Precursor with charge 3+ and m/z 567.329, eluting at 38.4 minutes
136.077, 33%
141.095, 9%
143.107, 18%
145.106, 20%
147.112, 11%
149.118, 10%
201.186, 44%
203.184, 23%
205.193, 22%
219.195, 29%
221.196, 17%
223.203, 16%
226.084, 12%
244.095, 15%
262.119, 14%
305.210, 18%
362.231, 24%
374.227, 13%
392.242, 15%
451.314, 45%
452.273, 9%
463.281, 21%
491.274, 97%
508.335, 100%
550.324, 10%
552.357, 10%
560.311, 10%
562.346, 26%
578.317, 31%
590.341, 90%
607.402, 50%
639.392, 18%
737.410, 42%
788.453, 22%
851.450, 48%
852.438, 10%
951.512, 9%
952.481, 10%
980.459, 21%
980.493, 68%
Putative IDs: {"[iTRAQ8plex]-GEVFNELVGK[iTRAQ8plex]": "firm, 99%"}
Modifications: an iTRAQ 8-plex tag on the N-terminus and an iTRAQ 8-plex tag on K10 | Chemical formula: C63[13C]14H126N18[15N]2O22 | Explained intensity: 58% | Cleavages seen: 9 of 9 | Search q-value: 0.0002 | Taxon: Felis catus | Stretches of unproven order: none
Annotated peaks:
136.077, 33% = ?
141.095, 9% = ?
143.107, 18% = ?
145.106, 20% = ?
147.112, 11% = ?
149.118, 10% = ?
201.186, 44% = ?
203.184, 23% = ?
205.193, 22% = ?
219.195, 29% = ?
221.196, 17% = ?
223.203, 16% = ?
226.084, 12% = ?
244.095, 15% = ?
262.119, 14% = int(FN)
305.210, 18% = tag ion
362.231, 24% = b1
374.227, 13% = ?
392.242, 15% = ?
451.314, 45% = y1
452.273, 9% = ?
463.281, 21% = a2
491.274, 97% = b2
508.335, 100% = y2
550.324, 10% = ?
552.357, 10% = ?
560.311, 10% = ?
562.346, 26% = a3
578.317, 31% = ?
590.341, 90% = b3
607.402, 50% = y3
639.392, 18% = ?
737.410, 42% = b4
788.453, 22% = ?
851.450, 48% = b5
852.438, 10% = ?
951.512, 9% = ?
952.481, 10% = ?
980.459, 21% = ?
980.493, 68% = b6

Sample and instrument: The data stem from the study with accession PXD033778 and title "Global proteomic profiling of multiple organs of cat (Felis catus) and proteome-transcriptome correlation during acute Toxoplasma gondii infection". Taxon: Felis catus. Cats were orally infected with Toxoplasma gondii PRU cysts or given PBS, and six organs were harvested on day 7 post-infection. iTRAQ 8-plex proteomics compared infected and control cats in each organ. The sample: time: 7 days post-infection. Proteins were cut into peptides with trypsin. Acquired on TripleTOF 5600.